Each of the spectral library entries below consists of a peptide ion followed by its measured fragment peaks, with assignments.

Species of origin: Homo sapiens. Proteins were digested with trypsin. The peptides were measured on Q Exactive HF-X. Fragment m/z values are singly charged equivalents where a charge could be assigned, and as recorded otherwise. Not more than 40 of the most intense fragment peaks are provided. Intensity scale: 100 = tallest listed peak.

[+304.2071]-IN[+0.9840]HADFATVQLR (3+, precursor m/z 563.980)
110.072 100 H immonium
120.081 15 F immonium
156.077 13
158.093 8 y1-NH3
175.119 23 y1
209.104 5 internal HA
225.098 11
230.171 10
271.177 5 y2-NH3
288.203 5 y2
305.214 11 whole tag
323.225 6
324.131 7 internal N[+0.9840]HA
381.225 5
382.209 5
390.304 7 a1
399.236 7 y3-NH3
416.262 7 y3
417.177 5
418.299 19 b1
451.321 9
487.321 6
515.331 9 y4
533.327 66 b2
616.378 27 y5
624.380 27
642.390 50 a3
652.375 21 b3-H2O
670.385 81 b3
687.415 32 y6
741.422 6 b4
834.484 47 y7
838.439 14 b5-H2O
856.450 46 b5
949.511 44 y8
975.523 6 a6
1003.518 6 b6
1020.548 37 y9
1157.598 11 y10
1272.633 5 y11
Certainty: 0.99

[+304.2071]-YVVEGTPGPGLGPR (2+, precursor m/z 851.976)
230.170 6
255.145 2 y2-NH3
272.172 2 y2
305.214 6 whole tag
309.156 3 internal PGPG
312.167 4 y3-NH3
329.193 3 y3
394.245 3
422.240 4 internal PGPGL
440.283 10 a1
468.278 25 b1
539.352 3 a2
567.347 16 b2
579.326 3 y6-NH3
596.352 4 y6
666.416 8 b3
690.393 5
733.400 10 y8-NH3
750.426 18 y8
795.458 6 b4
864.470 2
908.495 28 y10
935.516 2 b6-H2O
953.528 8 b6
1037.538 13 y11
1136.607 18 y12
1235.675 20 y13
1398.737 6
1470.773 4
1473.781 6
1497.782 7
1502.799 11
1524.787 10
1529.804 11
1541.808 78
1546.825 100
1572.812 8
1658.921 3
1684.934 3
1702.946 69 precursor
Certainty: 0.99

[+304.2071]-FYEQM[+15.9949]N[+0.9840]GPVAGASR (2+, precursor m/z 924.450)
169.134 2
175.119 6 y1
230.170 4
233.180 2
245.124 2 y2-NH3
267.097 2
305.214 5 whole tag
390.210 3 y4
424.288 6 a1
444.223 2 y5-NH3
451.320 2
452.283 11 b1
461.247 3 y5
548.374 4
587.351 3 a2
615.347 5 b2
655.352 4
657.368 2 y7
696.379 3 y8-H2O
697.363 4 y8-NH3
714.390 100 y8
744.390 7 b3
783.412 5
811.406 3 y9-H2O
829.417 6 y9
844.453 2 a4
872.448 5 b4
912.453 2 y10-CH4SO
955.485 2 b5-CH4SO
1040.512 2 y11-CH4SO
1070.512 10 b6-CH4SO
1127.534 2 b7-CH4SO
1134.512 2 b6
1169.554 2 y12-CH4SO
1332.618 3 y13-CH4SO
1609.752 2
1622.751 10
1627.766 13
1783.890 19
1847.882 3 precursor
Certainty: 0.99

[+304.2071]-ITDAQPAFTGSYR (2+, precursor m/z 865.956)
136.076 5 Y immonium
158.092 4 y1-NH3
169.097 5 internal PA
175.119 19 y1
230.170 11
305.214 15 whole tag
316.165 4 internal PAF
321.156 5 y2-NH3
390.304 17 a1
418.299 25 b1
451.320 4
482.236 6 y4
519.346 5 b2
566.256 4 y5-NH3
583.284 6 y5
634.374 24 b3
705.411 13 b4
722.438 4
805.475 5 a5
833.470 26 b5
838.411 4
881.415 11 y8-NH3
898.442 30 y8
1001.559 4 b7
1026.500 6 y9
1097.537 84 y10
1212.565 8 y11
1313.613 25 y12
1426.694 4
1498.731 4
1501.739 7
1525.743 6
1530.760 6
1552.743 10
1557.760 22
1569.765 69
1574.780 100
1598.765 5
1603.782 5
1730.903 63 precursor
Certainty: 0.99

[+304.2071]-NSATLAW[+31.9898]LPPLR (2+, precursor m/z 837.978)
110.072 19
120.081 17
136.076 6
156.077 9
174.055 5
175.119 24 y1
183.149 6
211.144 6
230.170 13
235.119 6
253.130 7
300.451 6
304.696 6
305.214 12 whole tag
323.225 16
348.258 7
368.230 6 y3-NH3
419.258 7 b1
422.277 8
451.321 14
465.282 27 y4-NH3
482.309 32 y4
564.331 6
577.326 6 b3
595.394 8 y5
651.427 50
677.414 8
678.376 10 b4
759.378 10
791.462 5 b5
796.436 46 y6-NH3
862.496 5 b6
1080.564 12 b7
1169.668 5 y10
1256.702 10 y11
1495.790 12
1500.802 18
1513.813 71
1517.827 100
1674.951 32 precursor
Certainty: 0.90

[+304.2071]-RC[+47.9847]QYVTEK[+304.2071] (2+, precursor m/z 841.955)
230.170 16
233.180 8
305.214 14 whole tag
388.288 7
419.294 24
444.289 23
451.320 54 y1
461.316 36 b1
487.332 23
504.359 8
530.338 41
580.364 25 y2
612.310 21 b2
629.337 10
641.370 9
658.397 15
681.411 100 y3
712.373 11 a3
723.343 24 b3-NH3
740.369 45 b3
780.480 41 y4
845.374 8
875.438 49 a4
886.406 7 b4-NH3
903.433 58 b4
943.544 42 y5
974.507 42 a5
1002.501 59 b5
1054.576 7 y6-NH3
1071.602 20 y6
1085.537 13 b6-H2O
1103.549 9 b6
1232.591 17 b7
1439.793 9
1444.808 11
1507.758 13
1521.768 77
1525.779 58
1600.932 16
1682.905 59 precursor
Certainty: 0.90